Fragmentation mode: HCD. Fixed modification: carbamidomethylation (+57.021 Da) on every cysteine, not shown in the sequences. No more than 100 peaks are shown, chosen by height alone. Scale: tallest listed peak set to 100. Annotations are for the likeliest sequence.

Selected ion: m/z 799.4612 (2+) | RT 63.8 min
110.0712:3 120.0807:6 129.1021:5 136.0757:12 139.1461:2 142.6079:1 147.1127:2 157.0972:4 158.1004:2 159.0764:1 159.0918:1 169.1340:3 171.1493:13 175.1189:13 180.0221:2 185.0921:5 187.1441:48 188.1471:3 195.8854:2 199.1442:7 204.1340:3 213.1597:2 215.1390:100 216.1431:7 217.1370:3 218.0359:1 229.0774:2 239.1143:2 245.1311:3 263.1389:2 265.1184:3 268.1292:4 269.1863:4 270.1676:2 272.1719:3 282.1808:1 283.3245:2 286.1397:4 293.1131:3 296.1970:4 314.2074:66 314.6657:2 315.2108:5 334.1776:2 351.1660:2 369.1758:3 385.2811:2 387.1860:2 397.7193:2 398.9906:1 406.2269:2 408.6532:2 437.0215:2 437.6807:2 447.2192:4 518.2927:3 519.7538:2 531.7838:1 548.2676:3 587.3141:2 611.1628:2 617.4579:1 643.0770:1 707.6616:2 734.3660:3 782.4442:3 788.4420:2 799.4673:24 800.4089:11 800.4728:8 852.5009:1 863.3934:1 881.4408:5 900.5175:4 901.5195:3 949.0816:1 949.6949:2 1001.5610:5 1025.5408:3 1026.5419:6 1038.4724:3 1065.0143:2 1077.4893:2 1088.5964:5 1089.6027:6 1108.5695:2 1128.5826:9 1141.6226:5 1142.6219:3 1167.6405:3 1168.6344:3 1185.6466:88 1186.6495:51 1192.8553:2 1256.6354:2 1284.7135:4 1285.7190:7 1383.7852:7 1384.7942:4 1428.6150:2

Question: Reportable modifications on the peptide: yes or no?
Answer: None to report.

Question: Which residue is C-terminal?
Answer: That is arginine (R).

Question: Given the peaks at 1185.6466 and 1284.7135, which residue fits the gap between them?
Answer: The spacing comes out at 99.0669. That corresponds to valine (V), residue mass 99.0684.

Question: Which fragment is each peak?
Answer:
  175.12 y1 +R
  518.29 y4 +TIE
  900.52 y8
  1001.56 y9 +T
  1088.60 y10 +S
  1185.65 y11 +P
  1284.71 y12 +V
  1383.79 y13 +V
  215.14 b2 +TI
  314.21 b3 +V
  782.44 y7-NH3
  1167.64 y11-H2O
  296.20 b3-H2O
  187.14 a2
  157.10 int PS-CO
  171.15 int VV-CO
  185.09 int PS
  199.14 int VV
  213.16 int IV
  268.13 int PST-H2O
  282.18 int PAL
  286.14 int PST
  387.19 int PSTT
  188.15 a2 iso1
  216.14 b2 iso1
  315.21 b3 iso1
  901.52 y8 iso1
  1089.60 y10 iso1
  1168.63 y11-H2O iso1
  1186.65 y11 iso1
  1285.72 y12 iso1
  1384.79 y13 iso1

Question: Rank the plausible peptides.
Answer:
#1 TIVVPSTTPALTIER (0.99)

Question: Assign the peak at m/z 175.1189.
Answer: m/z: 175.1189 | Ion: y1 | Description: the last residue (R), charge 1+

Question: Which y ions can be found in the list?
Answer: y1, y4, y8, y9, y10, y11, y12 and y13.